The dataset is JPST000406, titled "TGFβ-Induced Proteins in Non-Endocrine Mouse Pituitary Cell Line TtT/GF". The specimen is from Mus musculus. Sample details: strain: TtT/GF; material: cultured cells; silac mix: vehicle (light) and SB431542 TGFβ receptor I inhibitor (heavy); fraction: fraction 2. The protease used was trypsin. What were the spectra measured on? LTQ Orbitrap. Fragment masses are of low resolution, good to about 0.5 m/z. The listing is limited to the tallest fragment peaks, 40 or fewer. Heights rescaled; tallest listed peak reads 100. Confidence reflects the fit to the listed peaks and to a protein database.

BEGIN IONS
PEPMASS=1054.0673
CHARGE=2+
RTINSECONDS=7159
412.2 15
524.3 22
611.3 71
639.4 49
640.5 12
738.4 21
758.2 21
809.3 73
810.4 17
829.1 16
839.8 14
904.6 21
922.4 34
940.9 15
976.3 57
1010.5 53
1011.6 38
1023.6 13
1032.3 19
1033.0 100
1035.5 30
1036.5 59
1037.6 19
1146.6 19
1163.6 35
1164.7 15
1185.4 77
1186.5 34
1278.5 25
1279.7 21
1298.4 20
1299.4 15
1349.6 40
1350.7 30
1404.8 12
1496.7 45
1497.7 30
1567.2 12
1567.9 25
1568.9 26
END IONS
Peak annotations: y14 = 1567.9, y17(2+) +IAQ = 940.9, b4 = 412.2, b6 +QV = 639.4, b7 +V = 738.4, a6 = 611.3, b6 isotope = 640.5, y14 isotope = 1568.9
ID: VQIAQVVGESTAM(+15.99)LR(+6.02)EGYK(+6.02) (tentative, 40%)